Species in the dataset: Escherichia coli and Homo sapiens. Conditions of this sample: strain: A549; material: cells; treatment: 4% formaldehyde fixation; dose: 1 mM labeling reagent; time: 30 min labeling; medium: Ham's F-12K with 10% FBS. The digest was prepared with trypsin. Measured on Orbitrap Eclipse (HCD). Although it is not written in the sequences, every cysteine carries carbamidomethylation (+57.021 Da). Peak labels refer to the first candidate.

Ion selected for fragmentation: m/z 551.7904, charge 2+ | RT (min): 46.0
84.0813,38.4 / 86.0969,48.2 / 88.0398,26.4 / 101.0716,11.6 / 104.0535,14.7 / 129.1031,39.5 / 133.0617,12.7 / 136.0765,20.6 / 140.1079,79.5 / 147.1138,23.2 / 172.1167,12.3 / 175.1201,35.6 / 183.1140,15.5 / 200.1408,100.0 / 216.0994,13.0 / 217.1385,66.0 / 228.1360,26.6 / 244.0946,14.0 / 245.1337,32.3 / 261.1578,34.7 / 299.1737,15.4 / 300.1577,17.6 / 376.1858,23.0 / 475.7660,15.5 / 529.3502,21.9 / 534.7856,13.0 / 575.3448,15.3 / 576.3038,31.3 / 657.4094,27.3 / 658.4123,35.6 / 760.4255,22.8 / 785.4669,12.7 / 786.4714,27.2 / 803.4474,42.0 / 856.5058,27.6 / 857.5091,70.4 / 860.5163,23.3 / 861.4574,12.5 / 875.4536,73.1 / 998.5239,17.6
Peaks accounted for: 84.0813 imm. K-NH3 | 86.0969 imm. L/I | 88.0398 imm. D | 129.1031 y1-H2O | 147.1138 y1 | 200.1408 a2 | 228.1360 b2 | 261.1578 y2 | 376.1858 y3 | 576.3038 y5 | 760.4255 y6 | 875.4536 y7
Candidate sequences: {"NLDK[Propionyl]SIDNK": 0.90}
Chemical formula: C46H79N13O18
Calculated monoisotopic mass: 1101.5666 Da
Error: -0.3 ppm
Share of listed intensity explained: 40%
Bond coverage: 6 of 8
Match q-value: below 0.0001